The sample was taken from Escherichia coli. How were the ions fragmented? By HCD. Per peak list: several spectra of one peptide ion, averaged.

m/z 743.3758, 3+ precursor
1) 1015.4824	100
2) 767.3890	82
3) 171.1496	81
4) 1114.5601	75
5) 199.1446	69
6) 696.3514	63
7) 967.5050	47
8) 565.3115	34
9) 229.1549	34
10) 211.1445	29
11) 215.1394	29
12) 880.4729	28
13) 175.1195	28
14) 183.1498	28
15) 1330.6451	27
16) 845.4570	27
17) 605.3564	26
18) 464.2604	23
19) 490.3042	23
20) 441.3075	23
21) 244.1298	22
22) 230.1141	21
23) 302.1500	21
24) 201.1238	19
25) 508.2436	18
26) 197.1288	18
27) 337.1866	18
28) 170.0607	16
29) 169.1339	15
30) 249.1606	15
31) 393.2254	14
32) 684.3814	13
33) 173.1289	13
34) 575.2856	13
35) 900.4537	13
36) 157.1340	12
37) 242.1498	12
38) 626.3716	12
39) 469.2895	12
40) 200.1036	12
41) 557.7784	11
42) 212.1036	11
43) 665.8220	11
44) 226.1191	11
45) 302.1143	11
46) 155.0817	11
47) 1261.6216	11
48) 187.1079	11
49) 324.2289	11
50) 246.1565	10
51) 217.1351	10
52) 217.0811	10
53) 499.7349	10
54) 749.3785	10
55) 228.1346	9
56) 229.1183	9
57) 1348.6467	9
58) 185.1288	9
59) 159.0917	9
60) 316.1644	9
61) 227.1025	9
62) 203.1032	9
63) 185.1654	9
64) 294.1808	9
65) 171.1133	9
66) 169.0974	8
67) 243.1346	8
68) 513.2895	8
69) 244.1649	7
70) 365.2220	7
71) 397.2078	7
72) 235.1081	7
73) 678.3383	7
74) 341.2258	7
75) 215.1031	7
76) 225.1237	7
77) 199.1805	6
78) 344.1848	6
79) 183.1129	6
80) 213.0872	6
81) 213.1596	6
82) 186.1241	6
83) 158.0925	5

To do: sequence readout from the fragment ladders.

From precursor m/z 743.3758 and charge 3+, the neutral mass comes to 2227.106 Da.

Here is the y series, read from the C-terminus and starting from water plus a proton (19.018):
y1 175.1195: +156.1017 = R
y2 246.1565: +71.0370 = A
y3 393.2254: +147.0689 = F
y4 464.2604: +71.0350 = A
y5 565.3115: +101.0511 = T
y6 696.3514: +131.0399 = M
y7 767.3890: +71.0376 = A
y8 880.4729: +113.0839 = L/I
y9 967.5050: +87.0321 = S
Last y ion to whole peptide (MH+): 1260.61 = residues left unassigned

Beginning at a proton (1.007), read the b ions from the N-terminus:
b? 469.2895: +468.2822 = residues left unassigned
b? 684.3814: +215.0919 = possibly N + T, or Q + S
b? 900.4537: +216.0723 = possibly D + T, or E + S
b? 1015.4824: +115.0287 = D
b? 1114.5601: +99.0777 = V
b? 1261.6216: +147.0615 = F
b? 1348.6467: +87.0251 = S

The steps fix {468.2822}{215.0919}{216.0723}DVFSLAMTAFAR, where a mass stands for residues that they leave open. I and L are not distinguished.

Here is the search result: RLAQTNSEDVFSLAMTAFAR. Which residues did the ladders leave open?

RLAQ weighs 468.281, for the gap of 468.2822.
TN weighs 215.091, for the gap of 215.0919.
SE weighs 216.075, for the gap of 216.0723.
Peptide mass: 2227.106 Da (calculated).

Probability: 99%
Labelled peaks: 1015.4824 b9; 767.3890 y7; 1114.5601 b10; 696.3514 y6; 967.5050 y9; 565.3115 y5; 880.4729 y8; 175.1195 y1; 1330.6451 b12-18; 464.2604 y4; 230.1141 int QT; 201.1238 int SL; 508.2436 b9^2+; 393.2254 y3; 684.3814 b6; 173.1289 int SL-28; 900.4537 b8; 157.1340 int LA-28; 469.2895 b4; 200.1036 int AQ; 557.7784 b10^2+; 212.1036 int QT-18; 665.8220 b12-18^2+; 1261.6216 b11; 187.1079 int DV-28; 246.1565 y2; 217.0811 int SE; 499.7349 b9-17^2+; 749.3785 y7-18; 1348.6467 b12; 185.1288 int LA; 316.1644 int LAM; 235.1081 int FS; 678.3383 y6-18; 215.1031 int DV; 183.1129 int SL-18; 158.0925 y1-17